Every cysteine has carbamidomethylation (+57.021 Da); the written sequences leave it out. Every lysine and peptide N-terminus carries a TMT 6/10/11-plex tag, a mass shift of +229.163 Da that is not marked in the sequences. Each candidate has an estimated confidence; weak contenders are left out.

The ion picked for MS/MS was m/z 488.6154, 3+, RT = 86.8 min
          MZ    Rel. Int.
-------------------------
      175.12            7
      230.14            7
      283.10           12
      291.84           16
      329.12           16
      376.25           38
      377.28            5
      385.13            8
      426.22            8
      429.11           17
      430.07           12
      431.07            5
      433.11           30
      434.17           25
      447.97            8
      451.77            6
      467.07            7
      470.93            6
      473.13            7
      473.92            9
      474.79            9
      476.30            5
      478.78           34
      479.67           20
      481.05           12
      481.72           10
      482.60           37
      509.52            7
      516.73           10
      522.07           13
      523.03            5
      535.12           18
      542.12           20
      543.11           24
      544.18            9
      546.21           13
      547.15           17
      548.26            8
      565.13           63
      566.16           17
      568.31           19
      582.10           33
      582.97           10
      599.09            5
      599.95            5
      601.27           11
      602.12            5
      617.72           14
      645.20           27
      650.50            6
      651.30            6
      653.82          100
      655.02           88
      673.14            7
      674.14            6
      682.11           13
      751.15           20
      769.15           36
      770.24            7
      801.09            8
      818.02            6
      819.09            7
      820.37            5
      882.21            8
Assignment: AFSFSLPRPGR
Confidence in the match: near certain
Other candidates: none
Mods: only the fixed ones
Elemental formula: C65[13C]4H107N18[15N]O16
Theoretical neutral mass: 1462.8248 Da
Intensity explained: 31%
Cleavages seen: 7 of 10
Source protein: RAS guanyl-releasing protein 2 (Rasgrp2, Q9QUG9)
Observed mass: 1462.824 Da
Peak labels: b5-H2O^2 376.25, prec-H2O^3 482.60, b5 769.15, y5 or y10^2 582.10, b10^2 645.20, b5-H2O 751.15, b8^2 568.31, b3 535.12, y5^2 291.84, y3 329.12, b4 682.11, b7-H2O^2 481.05, b5^2 385.13, b2 447.97, b6 882.21, y4-H2O 467.07, b5+i 770.24

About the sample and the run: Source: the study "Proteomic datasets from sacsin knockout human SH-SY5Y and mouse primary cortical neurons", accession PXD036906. The biological material was derived from Mus musculus. The protease used was trypsin. MS/MS fragmentation: CID. Fragments were measured at unit resolution, so match them within 0.5 m/z.